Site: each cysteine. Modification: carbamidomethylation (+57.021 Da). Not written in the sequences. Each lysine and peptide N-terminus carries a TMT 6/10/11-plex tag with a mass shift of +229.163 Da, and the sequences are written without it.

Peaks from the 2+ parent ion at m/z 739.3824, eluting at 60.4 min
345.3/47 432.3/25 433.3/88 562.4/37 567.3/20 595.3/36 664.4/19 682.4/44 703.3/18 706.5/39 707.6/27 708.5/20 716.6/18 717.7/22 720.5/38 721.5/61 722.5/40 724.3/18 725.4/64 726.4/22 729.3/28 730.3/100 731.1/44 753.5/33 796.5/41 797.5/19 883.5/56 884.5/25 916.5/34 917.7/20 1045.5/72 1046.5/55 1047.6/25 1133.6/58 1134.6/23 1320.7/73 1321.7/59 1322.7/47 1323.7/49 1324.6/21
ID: DSYSAYQ[+0.9840]GK - 0.99
Mods: deamidation on Q7 | Formula: C60[13C]8H102N12[15N]2O22 | Calculated mass: 1476.7502 Da | Mass error: +0.0 ppm | Intensity explained: 61% | Cleavages seen: 7 of 8 | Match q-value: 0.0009 | Species: Synechococcus elongatus | Precursor neutral mass: 1476.750 Da
Assigned peaks: 345.3 -> b1, 432.3 -> b2, 433.3 -> y2, 562.4 -> y3, 567.3 -> a3, 595.3 -> b3, 664.4 -> b4-H2O, 682.4 -> b4, 725.4 -> y4, 726.4 -> y4 M+1, 730.3 -> prec-H2O++, 753.5 -> b5, 796.5 -> y5, 797.5 -> y5 M+1, 883.5 -> y6, 884.5 -> y6 M+1, 916.5 -> b6, 917.7 -> b6 M+1, 1045.5 -> b7, 1046.5 -> y7, 1047.6 -> y7 M+1, 1133.6 -> y8, 1134.6 -> y8 M+1

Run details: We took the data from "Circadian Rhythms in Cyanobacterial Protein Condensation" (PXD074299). In terms of species, the sample is from Synechococcus elongatus PCC 7942 = FACHB-805. The sample: strain: PCC 7942; time: dawn; extract: insoluble pellet fraction. Proteins were proteolysed with trypsin. Recorded with CID fragmentation (instrument: Orbitrap Fusion Lumos). Fragment masses are of low resolution, good to about 0.5 m/z.